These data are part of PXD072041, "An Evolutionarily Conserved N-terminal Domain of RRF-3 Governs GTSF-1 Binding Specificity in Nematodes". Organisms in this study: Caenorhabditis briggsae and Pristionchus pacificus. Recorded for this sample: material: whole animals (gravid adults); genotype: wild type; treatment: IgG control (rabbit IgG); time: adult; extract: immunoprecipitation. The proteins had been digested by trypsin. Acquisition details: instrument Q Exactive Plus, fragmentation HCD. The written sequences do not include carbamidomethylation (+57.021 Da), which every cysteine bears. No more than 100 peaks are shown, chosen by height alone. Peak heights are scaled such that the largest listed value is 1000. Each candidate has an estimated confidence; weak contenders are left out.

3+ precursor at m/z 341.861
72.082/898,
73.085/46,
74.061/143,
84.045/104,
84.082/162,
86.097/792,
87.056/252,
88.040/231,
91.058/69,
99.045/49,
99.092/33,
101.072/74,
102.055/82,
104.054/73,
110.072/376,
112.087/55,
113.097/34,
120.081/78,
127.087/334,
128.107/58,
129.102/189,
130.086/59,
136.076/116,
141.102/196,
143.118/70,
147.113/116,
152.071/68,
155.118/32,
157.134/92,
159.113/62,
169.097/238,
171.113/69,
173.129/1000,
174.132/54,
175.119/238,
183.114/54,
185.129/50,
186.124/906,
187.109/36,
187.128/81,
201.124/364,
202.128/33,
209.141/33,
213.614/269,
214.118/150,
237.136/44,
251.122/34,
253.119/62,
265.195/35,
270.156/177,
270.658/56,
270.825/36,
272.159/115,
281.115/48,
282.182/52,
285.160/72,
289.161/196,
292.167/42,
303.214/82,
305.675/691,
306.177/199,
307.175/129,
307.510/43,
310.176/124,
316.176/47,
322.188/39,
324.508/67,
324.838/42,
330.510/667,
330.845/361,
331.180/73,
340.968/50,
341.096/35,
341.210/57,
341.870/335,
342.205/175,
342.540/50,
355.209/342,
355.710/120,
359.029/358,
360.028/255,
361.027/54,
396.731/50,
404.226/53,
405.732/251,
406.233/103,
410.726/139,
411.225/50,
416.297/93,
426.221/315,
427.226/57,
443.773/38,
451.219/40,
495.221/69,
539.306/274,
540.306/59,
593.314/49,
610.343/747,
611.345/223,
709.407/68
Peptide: NVTVALHNR
Confidence: 99%
Modifications: none | Formula: C43H74N16O13 | From protein: RPN2_C domain-containing protein (WBGene00106961, A0A2A6D077) | Organism: Pristionchus pacificus | Precursor neutral mass: 1022.561 Da | Residues the ladder does not order: N1-V2
Assigned peaks: 72.082 imm. V, 73.085 imm. V isotope, 74.061 imm. T, 86.097 imm. L/I, 87.056 a1, 110.072 imm. H, 112.087 imm. R-17, 143.118 int. VA-28, 157.134 int. AL-28, 171.113 int. VA, 173.129 int. VT-28, 174.132 int. VT-28 isotope, 175.119 y1, 183.114 int. VT-18, 185.129 int. AL, 186.124 a2, 187.128 a2 isotope, 201.124 int. VT, 202.128 int. VT isotope, 213.614 y3(2+), 214.118 y3(2+) isotope, 270.156 y4(2+), 270.658 y4(2+) isotope, 270.825 y7(3+), 272.159 int. TVA, 289.161 y2, 305.675 y5(2+), 306.177 y5(2+) isotope, 322.188 int. ALH, 355.209 y6(2+), 355.710 y6(2+) isotope, 396.731 y7-18(2+), 405.732 y7(2+), 406.233 y7(2+) isotope, 426.221 y3, 427.226 y3 isotope, 539.306 y4, 540.306 y4 isotope, 593.314 y5-17, 610.343 y5, 611.345 y5 isotope, 709.407 y6